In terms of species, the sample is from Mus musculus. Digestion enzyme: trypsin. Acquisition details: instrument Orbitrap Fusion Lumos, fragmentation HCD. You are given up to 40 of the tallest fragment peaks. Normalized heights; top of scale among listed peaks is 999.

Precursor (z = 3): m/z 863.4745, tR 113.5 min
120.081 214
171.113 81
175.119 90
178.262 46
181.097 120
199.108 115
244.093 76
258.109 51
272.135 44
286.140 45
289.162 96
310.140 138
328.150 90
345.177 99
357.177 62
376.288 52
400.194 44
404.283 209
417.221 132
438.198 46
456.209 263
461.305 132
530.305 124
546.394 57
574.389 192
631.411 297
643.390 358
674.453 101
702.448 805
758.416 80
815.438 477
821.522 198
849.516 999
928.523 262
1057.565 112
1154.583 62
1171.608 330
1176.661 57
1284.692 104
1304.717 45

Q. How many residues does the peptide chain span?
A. 21 residues in total.

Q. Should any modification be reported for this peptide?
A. Yes, a TMTpro tag on the N-terminus.

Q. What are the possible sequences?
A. [TMTpro]-VGIGAFPTEQINEIGDLLQNR
Est. probability: 99%

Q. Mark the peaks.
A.
- 849.516: b6
- 702.448: b5
- 815.438: y7
- 643.390: y5
- 1171.608: y10
- 631.411: b4
- 456.209: int PTEQ
- 928.523: y8
- 120.081: Imm-F
- 404.283: b1
- 821.522: a6
- 574.389: b3
- 310.140: int PTE-H2O
- 417.221: y3
- 461.305: b2
- 530.305: y4
- 181.097: int PT-H2O
- 199.108: int PT
- 1057.565: y9
- 1284.692: y11
- 674.453: a5
- 289.162: y2
- 175.119: y1
- 328.150: int PTE
- 171.113: int GI
- 758.416: y6
- 244.093: int NE
- 1154.583: y10-NH3
- 357.177: int INE
- 1176.661: b9
- 546.394: a3
- 376.288: a1
- 258.109: int EQ
- 286.140: int IGD
- 1304.717: b10
- 272.135: y2-NH3
- 400.194: y3-NH3

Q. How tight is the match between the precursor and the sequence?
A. Against the calculated m/z of 863.4716, the error is +3.3 ppm.

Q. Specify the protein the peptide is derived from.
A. Adenylosuccinate synthetase isozyme 1 (Adss1, P28650), residues 305 to 325.

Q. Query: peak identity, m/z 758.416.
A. Peak m/z 758.416 -> y6: the last 6 residues (DLLQNR), charge 1+.